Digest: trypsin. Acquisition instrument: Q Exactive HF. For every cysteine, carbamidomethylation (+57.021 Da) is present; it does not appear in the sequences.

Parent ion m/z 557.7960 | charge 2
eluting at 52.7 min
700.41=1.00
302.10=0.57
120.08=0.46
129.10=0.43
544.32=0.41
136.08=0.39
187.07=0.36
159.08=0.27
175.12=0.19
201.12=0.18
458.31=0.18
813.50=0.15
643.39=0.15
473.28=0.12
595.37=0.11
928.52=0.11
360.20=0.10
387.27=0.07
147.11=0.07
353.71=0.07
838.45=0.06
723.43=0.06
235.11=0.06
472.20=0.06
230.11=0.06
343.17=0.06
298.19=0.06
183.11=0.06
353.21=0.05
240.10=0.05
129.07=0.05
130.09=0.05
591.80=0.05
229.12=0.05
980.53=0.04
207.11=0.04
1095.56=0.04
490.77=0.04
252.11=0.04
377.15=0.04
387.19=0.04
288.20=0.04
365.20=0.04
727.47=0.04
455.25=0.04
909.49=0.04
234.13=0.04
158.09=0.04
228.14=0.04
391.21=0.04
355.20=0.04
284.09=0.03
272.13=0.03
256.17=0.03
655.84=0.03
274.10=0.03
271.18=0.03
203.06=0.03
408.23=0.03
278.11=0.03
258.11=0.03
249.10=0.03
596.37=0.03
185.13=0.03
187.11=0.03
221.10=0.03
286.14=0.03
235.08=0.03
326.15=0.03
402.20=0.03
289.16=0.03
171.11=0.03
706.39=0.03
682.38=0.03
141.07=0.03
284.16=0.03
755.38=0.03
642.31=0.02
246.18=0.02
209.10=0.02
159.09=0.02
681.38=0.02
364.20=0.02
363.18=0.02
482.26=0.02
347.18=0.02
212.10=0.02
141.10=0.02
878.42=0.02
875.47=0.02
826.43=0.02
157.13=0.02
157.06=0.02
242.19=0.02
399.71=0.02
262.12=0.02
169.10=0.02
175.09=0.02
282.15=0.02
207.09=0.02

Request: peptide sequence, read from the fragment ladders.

For the precursor at m/z 557.7960 in charge state 2+, the neutral mass is 1113.577 Da.

y ladder, read from the C-terminal end, beginning with water plus a proton (19.018):
y1 175.12: +156.10 = R
y2 289.16: +114.04 = N
y3 360.20: +71.04 = A
y4 473.28: +113.08 = L/I
y5 544.32: +71.04 = A
y6 643.39: +99.07 = V
y7 700.41: +57.02 = G
y8 813.50: +113.09 = L/I
y9 928.52: +115.02 = D
Taking the last y ion from MH+ leaves 186.06 = a gap, perhaps W, or A + D, or E + G

b fragments, read from the N-terminus, starting with one proton (1.007):
b? 187.07: +186.06 = a gap, perhaps W, or A + D, or E + G
b? 302.10: +115.03 = D
b? 472.20: +170.10 = a gap, perhaps A + V, or G + L/I
b? 642.31: +170.11 = a gap, perhaps A + V, or G + L/I
b? 826.43: +184.12 = a gap, perhaps A + L/I
Taking water and the last b ion from MH+ leaves 270.14 = a gap, perhaps N + R

From these steps alone: (186.06 Da)DLGVALANR. Leu and Ile weigh the same, so both are written L.

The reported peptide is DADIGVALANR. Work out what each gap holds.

DA weighs 186.064, for the gap of 186.06.
Total: 1113.578 Da calculated, 1113.577 Da from the precursor.

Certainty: 99%
Matched peaks:
int. AL-CO	157.13
y1-NH3+	158.09
a2+	159.08
int. IG	171.11
y1+	175.12
int. AL	185.13
b2+	187.07
int. DI-CO	201.12
int. GVA	228.14
int. DI	229.12
int. ALA	256.17
y2-NH3+	272.13
a3+	274.10
b3-H2O+	284.09
y2+	289.16
b3+	302.10
y3-NH3+	343.17
y3+	360.20
b5+	472.20
y4+	473.28
y5+	544.32
b7+	642.31
y6+	643.39
y7+	700.41
y8+	813.50
b9+	826.43
y9+	928.52